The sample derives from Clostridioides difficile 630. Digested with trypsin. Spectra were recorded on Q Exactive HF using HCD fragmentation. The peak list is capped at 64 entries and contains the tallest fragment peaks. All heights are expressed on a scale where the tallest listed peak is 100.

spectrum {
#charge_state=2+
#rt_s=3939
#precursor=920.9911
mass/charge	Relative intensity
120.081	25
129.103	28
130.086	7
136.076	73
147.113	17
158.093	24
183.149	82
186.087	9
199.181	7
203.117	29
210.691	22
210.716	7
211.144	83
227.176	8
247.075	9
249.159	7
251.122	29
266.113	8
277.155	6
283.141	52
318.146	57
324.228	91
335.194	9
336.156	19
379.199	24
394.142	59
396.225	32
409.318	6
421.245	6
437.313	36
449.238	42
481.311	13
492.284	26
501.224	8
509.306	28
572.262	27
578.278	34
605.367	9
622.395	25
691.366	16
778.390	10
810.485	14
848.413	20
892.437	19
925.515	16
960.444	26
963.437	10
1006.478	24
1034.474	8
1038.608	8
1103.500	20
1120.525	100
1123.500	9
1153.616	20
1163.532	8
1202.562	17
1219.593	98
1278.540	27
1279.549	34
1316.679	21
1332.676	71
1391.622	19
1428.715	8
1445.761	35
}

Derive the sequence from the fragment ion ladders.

The precursor, m/z 920.9911 with charge state 2+, has neutral mass 1839.968 Da.

The y series goes from the C-terminus, and its starting value is water plus a proton (19.018):
y1 147.113: +128.095 = K
y3 335.194: +188.081 = a gap consistent with G + M, or S + T
y4 449.238: +114.044 = N
y5 578.278: +129.040 = E
y6 691.366: +113.088 = L/I
y7 778.390: +87.024 = S
y8 892.437: +114.047 = N
y9 1006.478: +114.041 = N
y10 1120.525: +114.047 = N
y11 1219.593: +99.068 = V
y12 1332.676: +113.083 = L/I
y13 1445.761: +113.085 = L/I
Taking the last y ion from MH+ leaves 395.21 = a gap (residues unknown)

b series, N-terminal end first, starting from the mass of a proton (1.007):
b2 186.087: +185.080 = a gap consistent with A + N, or G + Q
b3 283.141: +97.054 = P
b4 396.225: +113.084 = L/I
b5 509.306: +113.081 = L/I
b6 622.395: +113.089 = L/I

Putting the steps together: <gap 185.080>PLLLVNNNSLEN<gap 188.081>K. This is not a full sequence. Any L could be I.

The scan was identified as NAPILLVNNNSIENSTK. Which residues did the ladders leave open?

NA weighs 185.080, for the gap of 185.080.
ST weighs 188.080, for the gap of 188.081.
Its calculated mass is 1839.969 Da, and the precursor gives 1839.968.

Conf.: 0.99
Explained peaks:
1120.525 → y10
1219.593 → y11
324.228 → internal PIL
211.144 → internal PI
183.149 → internal PI-CO
1332.676 → y12
283.141 → b3
449.238 → y4
437.313 → internal PILL
1445.761 → y13
578.278 → y5
396.225 → b4
129.103 → y1-H2O
509.306 → b5
492.284 → b5-NH3
622.395 → b6
158.093 → a2
379.199 → b4-NH3
1006.478 → y9
1103.500 → y10-NH3
892.437 → y8
1202.562 → y11-NH3
147.113 → y1
691.366 → y6
481.311 → a5
778.390 → y7
605.367 → b6-NH3
335.194 → y3
186.087 → b2
227.176 → internal IL
266.113 → b3-NH3
130.086 → y1-NH3
199.181 → internal IL-CO